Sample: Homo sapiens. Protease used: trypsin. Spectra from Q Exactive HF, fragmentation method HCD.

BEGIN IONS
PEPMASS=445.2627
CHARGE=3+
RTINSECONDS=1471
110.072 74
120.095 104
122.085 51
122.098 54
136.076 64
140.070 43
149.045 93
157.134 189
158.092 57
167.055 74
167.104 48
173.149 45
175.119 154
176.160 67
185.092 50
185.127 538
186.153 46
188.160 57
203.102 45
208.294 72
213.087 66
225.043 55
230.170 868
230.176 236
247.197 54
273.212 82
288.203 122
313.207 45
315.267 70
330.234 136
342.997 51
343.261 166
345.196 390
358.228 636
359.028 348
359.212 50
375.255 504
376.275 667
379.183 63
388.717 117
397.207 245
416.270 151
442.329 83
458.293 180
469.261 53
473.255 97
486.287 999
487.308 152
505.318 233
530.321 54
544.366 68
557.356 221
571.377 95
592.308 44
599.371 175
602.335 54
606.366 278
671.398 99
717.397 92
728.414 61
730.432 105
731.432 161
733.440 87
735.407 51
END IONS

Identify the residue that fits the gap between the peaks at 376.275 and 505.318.
It works out to 129.043, which fits glutamate (E) (residue mass 129.043).

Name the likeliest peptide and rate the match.
[+229.1629]-QQLETEK[+229.1629], near certain, 99%

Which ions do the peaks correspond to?
376.275 (y1) | 505.318 (y2) | 606.366 (y3) | 735.407 (y4) | 358.228 (b1) | 486.287 (b2) | 599.371 (b3) | 728.414 (b4) | 487.308 (y2-H2O) | 717.397 (y4-H2O) | 469.261 (b2-NH3) | 330.234 (a1) | 458.293 (a2) | 571.377 (a3) | 230.170 (tag ion)

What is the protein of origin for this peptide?
Ezrin (EZR, P15311), residues 321 to 327.

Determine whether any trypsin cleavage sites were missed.
Missed cleavages: none.